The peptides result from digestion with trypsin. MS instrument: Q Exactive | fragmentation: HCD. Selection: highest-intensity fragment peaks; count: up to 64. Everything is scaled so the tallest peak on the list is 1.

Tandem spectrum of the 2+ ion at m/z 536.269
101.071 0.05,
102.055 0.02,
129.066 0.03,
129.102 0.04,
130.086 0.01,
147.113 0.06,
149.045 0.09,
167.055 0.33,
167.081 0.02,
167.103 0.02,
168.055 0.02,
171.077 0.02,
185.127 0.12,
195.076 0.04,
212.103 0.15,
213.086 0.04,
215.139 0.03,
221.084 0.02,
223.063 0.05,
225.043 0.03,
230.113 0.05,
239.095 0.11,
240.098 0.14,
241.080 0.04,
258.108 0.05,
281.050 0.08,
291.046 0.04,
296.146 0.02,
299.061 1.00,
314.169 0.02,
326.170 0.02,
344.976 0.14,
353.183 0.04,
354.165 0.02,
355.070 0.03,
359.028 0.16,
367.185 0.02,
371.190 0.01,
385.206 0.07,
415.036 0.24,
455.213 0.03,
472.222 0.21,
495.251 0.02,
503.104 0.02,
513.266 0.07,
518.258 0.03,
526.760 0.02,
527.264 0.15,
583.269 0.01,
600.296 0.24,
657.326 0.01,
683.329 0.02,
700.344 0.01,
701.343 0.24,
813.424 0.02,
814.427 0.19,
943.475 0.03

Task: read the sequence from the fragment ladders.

The precursor ion at m/z 536.269 carries charge 2+, so its neutral mass is 1070.523 Da.

y series, read from the C-terminus, starting from water plus a proton (19.018):
y1 185.127: +166.109 = R(+10.01)
y2 314.169: +129.042 = E
y3 385.206: +71.037 = A
y4 513.266: +128.060 = Q
y5 600.296: +87.030 = S
y6 701.343: +101.047 = T
y7 814.427: +113.084 = L/I
y8 943.475: +129.048 = E
From the last y ion to the whole peptide (MH+): 128.06 = Q

Starting from a proton (1.007), the b series reads from the N-terminus:
b2 258.108: +257.101 = a gap (could be A + W, or C(+57.02) + P, or E + Q, in either order)
b3 371.190: +113.082 = L/I

Answer: the peptide is QELTSQAER[Label:13C(6)15N(4)], with calculated mass 1070.523 Da. The steps do not tell L from I, so the letters chosen there are not shown by the ladders.

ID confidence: 0.99
Matched peaks:
  101.071 a1
  102.055 imm(E)
  185.127 y1
  230.113 a2
  240.098 b2-18
  241.080 b2-17
  258.108 b2
  314.169 y2
  353.183 b3-18
  354.165 b3-17
  371.190 b3
  385.206 y3
  455.213 b4-17
  495.251 y4-18
  513.266 y4
  527.264 precursor-18(2+)
  583.269 y5-17
  600.296 y5
  683.329 y6-18
  701.343 y6
  814.427 y7
  943.475 y8